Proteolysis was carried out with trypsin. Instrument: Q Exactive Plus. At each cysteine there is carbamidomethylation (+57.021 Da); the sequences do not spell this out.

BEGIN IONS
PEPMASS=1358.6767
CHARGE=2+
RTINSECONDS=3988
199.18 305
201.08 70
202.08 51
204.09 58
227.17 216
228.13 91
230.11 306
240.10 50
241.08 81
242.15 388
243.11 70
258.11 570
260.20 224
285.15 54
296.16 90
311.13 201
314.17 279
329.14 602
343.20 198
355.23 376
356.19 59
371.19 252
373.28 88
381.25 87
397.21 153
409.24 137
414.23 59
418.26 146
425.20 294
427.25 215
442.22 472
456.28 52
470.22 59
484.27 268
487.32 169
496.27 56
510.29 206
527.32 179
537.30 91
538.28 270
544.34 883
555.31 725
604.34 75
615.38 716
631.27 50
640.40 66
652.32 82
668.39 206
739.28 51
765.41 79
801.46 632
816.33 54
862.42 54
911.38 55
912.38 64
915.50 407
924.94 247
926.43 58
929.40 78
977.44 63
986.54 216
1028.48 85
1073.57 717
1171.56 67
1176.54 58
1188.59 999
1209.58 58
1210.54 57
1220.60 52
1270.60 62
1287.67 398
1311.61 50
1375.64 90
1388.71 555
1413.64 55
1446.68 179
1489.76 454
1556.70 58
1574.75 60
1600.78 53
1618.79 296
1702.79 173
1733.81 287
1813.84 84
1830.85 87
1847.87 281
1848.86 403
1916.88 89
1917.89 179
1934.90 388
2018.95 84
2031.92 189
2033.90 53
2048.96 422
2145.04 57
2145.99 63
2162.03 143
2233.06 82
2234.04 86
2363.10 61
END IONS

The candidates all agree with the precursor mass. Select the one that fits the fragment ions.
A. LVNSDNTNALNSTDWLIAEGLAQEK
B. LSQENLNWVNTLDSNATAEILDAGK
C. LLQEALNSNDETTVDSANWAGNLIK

The peptide is LLQEALNSNDETTVDSANWAGNLIK (C).

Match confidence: very high
Ion assignments: 1188.59 y11; 544.34 y5; 555.31 b5; 1073.57 y10; 615.38 y6; 801.46 y7; 329.14 int(QEA); 258.11 int(QE); 1388.71 y13; 442.22 int(LQEA); 1489.76 y14; 2048.96 y19; 915.50 y8; 1848.86 y17 iso1; 1287.67 y12; 242.15 int(LQ); 1934.90 y18; 355.23 b3; 230.11 int(QE-CO); 199.18 a2; 1618.79 y15; 1733.81 y16; 1847.87 y17; 314.17 int(EAL); 538.28 b5-NH3; 484.27 b4; 371.19 int(LQE); 260.20 y2; 227.17 b2; 986.54 y9; 668.39 b6; 311.13 int(QEA-H2O); 2031.92 y19-NH3; 1917.89 y18-NH3; 527.32 y5-NH3; 487.32 y4; 2162.03 y20; 228.13 int(LN); 537.30 b5-H2O; 296.16 int(EAL-H2O); 1916.88 y18-H2O; 373.28 y3; 1830.85 y17-NH3; 2233.06 y21; 765.41 b7-NH3; 201.08 int(EA); 243.11 int(AGN); 1171.56 y11-NH3; 640.40 a6; 356.19 int(AGNL); 1209.58 b11-H2O; 1600.78 y15-H2O; 456.28 a4; 202.08 int(NS); 240.10 int(QE-H2O)